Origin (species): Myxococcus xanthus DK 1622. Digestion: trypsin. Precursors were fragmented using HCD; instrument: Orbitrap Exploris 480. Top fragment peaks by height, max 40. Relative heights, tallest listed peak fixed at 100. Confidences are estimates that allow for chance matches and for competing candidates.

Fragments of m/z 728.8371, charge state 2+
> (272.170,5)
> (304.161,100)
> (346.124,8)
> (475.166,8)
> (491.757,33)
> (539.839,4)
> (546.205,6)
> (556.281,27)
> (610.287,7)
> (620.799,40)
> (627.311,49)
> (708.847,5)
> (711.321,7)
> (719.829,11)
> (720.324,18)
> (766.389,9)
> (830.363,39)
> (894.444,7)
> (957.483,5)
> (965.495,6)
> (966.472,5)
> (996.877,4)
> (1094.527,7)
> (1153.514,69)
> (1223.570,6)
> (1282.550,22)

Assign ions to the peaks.
304.161 y2 +ER; 627.311 y5 +PPE; 491.757 y8^2 +AQR; 556.281 y9^2 +E; 620.799 y10^2 +E; 346.124 b3 +SEE; 475.166 b4 +E; 546.205 b5 +A; 830.363 b7 +QR; 1153.514 b10 +PPE; 1282.550 b11 +E; 610.287 y5-NH3; 766.389 y6-NH3; 894.444 y7-NH3; 1094.527 y9-NH3; 1223.570 y10-NH3; 719.829 prec-H2O^2; 720.324 prec-NH3^2

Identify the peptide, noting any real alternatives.
SEEEAQRPPEER, very high